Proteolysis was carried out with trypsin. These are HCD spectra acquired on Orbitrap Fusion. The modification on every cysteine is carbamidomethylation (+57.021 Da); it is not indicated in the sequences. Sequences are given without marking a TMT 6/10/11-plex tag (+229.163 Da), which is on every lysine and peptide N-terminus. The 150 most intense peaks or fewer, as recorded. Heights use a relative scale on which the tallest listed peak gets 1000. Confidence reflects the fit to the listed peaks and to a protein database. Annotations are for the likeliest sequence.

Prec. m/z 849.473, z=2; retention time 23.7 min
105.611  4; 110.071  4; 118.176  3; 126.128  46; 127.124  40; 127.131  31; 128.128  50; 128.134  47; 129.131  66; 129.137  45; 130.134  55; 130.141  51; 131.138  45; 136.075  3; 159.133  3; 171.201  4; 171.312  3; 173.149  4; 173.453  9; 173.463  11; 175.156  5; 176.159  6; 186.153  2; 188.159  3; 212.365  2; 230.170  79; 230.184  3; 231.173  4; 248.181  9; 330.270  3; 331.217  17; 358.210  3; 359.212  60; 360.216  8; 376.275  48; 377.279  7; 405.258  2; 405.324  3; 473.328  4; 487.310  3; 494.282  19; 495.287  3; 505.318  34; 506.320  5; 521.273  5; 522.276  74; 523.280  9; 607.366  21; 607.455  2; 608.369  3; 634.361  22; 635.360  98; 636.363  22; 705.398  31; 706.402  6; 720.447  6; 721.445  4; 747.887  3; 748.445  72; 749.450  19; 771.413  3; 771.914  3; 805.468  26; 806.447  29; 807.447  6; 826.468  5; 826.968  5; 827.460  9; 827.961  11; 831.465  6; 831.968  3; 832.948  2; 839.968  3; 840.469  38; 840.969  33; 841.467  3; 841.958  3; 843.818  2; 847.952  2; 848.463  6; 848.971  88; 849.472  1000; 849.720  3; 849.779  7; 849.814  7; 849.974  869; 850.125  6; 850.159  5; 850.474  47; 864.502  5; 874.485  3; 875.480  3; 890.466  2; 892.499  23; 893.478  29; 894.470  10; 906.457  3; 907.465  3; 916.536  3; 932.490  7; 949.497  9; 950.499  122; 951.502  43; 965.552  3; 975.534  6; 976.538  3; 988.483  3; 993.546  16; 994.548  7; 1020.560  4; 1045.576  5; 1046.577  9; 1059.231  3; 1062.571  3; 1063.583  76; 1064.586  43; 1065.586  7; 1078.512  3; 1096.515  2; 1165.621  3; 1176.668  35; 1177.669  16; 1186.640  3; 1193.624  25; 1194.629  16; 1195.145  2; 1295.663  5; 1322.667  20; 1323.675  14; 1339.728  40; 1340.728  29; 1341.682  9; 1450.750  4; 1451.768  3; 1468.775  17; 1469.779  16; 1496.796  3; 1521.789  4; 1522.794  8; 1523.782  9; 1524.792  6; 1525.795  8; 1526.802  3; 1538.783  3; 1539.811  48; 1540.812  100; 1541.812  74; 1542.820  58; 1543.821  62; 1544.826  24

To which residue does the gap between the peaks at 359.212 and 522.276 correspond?
Taking the difference yields 163.064, in agreement with tyrosine (Y), residue mass 163.063.

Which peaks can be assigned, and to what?
126.128 = reporter ion | 127.124 = reporter ion | 127.131 = reporter ion | 128.128 = reporter ion | 128.134 = reporter ion | 129.131 = reporter ion | 129.137 = reporter ion | 130.134 = reporter ion | 130.141 = reporter ion | 131.138 = reporter ion | 136.075 = imm Y | 230.170 = tag ion | 231.173 = tag ion iso1 | 331.217 = a1 | 359.212 = b1 | 360.216 = b1 iso1 | 376.275 = y1 | 377.279 = y1 iso1 | 487.310 = y2-18 | 494.282 = a2 | 495.287 = a2 iso1 | 505.318 = y2 | 506.320 = y2 iso1 | 522.276 = b2 | 523.280 = b2 iso1 | 607.366 = a3 | 608.369 = a3 iso1 | 634.361 = y3 | 635.360 = b3 | 636.363 = b3 iso1 | 705.398 = y4 | 706.402 = y4 iso1 | 720.447 = a4 | 721.445 = a4 iso1 | 748.445 = b4 | 749.450 = b4 iso1 | 805.468 = b5 | 806.447 = y5 | 807.447 = y5 iso1 | 840.469 = parent-18^2 | 840.969 = parent-18^2 iso1 | 841.467 = parent-18^2 iso2 | 849.472 = parent^2 | 864.502 = a6 | 874.485 = b6-18 | 892.499 = b6 | 893.478 = y6 | 932.490 = y7-18 | 950.499 = y7 | 951.502 = y7 iso1 | 965.552 = a7 | 975.534 = b7-18 | 976.538 = b7-18 iso1 | 993.546 = b7 | 994.548 = b7 iso1 | 1045.576 = y8-18 | 1046.577 = b8-18 | 1063.583 = y8 | 1064.586 = y8 iso1 | 1065.586 = y8 iso2 | 1176.668 = y9 | 1177.669 = y9 iso1 | 1193.624 = b9 | 1194.629 = b9 iso1 | 1322.667 = b10 | 1323.675 = b10 iso1 | 1339.728 = y10 | 1340.728 = y10 iso1

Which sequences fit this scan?
EYLLGSTAEEK, 99%

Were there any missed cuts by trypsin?
Missed sites: 0.

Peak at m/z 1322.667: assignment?
What appears at m/z 1322.667 is b10, namely the first 10 residues (EYLLGSTAEE), charge 1+.